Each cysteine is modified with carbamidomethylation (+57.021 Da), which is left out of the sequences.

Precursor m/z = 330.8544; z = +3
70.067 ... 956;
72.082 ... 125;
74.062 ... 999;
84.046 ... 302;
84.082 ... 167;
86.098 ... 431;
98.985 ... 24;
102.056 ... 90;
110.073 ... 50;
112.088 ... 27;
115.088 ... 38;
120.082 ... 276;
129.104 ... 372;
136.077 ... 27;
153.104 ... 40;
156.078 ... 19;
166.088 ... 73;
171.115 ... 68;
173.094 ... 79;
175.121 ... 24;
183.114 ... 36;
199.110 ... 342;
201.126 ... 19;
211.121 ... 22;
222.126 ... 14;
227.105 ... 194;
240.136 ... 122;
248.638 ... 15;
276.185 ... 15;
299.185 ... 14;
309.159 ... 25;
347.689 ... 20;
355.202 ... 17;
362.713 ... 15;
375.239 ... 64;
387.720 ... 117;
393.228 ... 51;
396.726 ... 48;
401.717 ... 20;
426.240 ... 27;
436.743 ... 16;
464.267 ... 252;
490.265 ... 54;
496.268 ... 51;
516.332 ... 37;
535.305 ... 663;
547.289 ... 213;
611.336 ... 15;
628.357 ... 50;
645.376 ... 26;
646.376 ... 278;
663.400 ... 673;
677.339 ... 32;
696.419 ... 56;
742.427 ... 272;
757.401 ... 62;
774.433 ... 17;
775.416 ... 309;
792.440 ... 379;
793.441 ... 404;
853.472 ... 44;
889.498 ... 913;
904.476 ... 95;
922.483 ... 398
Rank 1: TPEKAARAF
Conf.: high
Close rivals: nothing close
Mods: none; Theoretical neutral mass: 989.5294 Da; Precursor mass error: +12.0 ppm; Explained intensity: 68%; Backbone bonds with an ion: 7 of 8; Stretches of unproven order: R7-A8
Fragment ions: 166.088 y1, 393.228 y3, 464.267 y4, 535.305 y5, 663.400 y6, 792.440 y7, 396.726 y7^2, 889.498 y8, 199.110 b2, 646.376 y6-NH3, 774.433 y7-H2O, 775.416 y7-NH3, 387.720 y7-H2O^2, 436.743 y8-NH3^2, 74.062 a1, 171.115 a2, 227.105 int. PE, 299.185 int. AAR, 355.202 int. PEK, 426.240 int. PEKA, 70.067 P immonium, 84.046 E-H2O immonium, 84.082 K-NH3 immonium, 102.056 E immonium, 112.088 R-NH3 immonium, 120.082 F immonium

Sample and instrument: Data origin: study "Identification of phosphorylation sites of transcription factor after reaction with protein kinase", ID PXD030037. Taxonomy: Malus domestica. The study asks whether the apple kinase MdMPK4 phosphorylates the transcription factor MdERF17, which contributes to chlorophyll degradation in fruit peel. An in vitro kinase assay was run and the reaction product was analysed by LC-MS/MS to map phosphorylation sites. Recorded for this sample: extract: in-gel chymotrypsin digest. Digestion protease: chymotrypsin. Data were collected on Q Exactive.